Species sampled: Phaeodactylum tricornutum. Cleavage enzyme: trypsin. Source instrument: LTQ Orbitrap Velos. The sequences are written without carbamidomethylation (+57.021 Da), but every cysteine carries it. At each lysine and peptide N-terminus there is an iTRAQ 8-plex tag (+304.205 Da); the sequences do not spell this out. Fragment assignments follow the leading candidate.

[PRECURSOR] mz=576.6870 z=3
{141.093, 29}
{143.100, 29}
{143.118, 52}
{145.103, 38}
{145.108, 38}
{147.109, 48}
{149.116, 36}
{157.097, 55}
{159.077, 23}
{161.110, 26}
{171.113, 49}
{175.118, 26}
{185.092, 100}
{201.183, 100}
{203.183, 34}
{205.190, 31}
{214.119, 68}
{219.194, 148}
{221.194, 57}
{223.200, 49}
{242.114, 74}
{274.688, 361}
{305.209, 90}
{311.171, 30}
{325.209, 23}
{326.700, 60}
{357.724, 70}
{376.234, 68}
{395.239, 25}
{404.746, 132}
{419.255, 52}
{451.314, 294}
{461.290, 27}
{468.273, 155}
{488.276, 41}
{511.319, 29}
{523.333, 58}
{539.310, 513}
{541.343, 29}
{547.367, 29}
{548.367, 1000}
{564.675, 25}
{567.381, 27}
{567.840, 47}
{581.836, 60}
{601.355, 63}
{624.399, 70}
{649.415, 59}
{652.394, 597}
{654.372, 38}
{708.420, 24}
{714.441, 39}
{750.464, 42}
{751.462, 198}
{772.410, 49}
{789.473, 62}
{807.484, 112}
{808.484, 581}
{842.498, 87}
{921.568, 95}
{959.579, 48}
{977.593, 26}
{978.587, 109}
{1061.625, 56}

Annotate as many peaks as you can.
451.314  y1 +K
548.367  y2 +P
274.688  y2(2+)
649.415  y3 +T
325.209  y3(2+)
750.464  y4 +T
807.484  y5 +G
977.593  y7 +GL
468.273  b1 +Y
539.310  b2 +A
652.394  b3 +I
751.462  b4 +V
808.484  b5 +G
921.568  b6 +L
978.587  b7 +G
789.473  y5-18
395.239  y5-18(2+)
959.579  y7-18
1061.625  b8-18
511.319  a2
624.399  a3
143.118  internal GL-28
157.097  internal VG
159.077  internal GT
171.113  internal GL
305.209  cleaved tag

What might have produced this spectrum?
YAIVGLGTTPK (99%)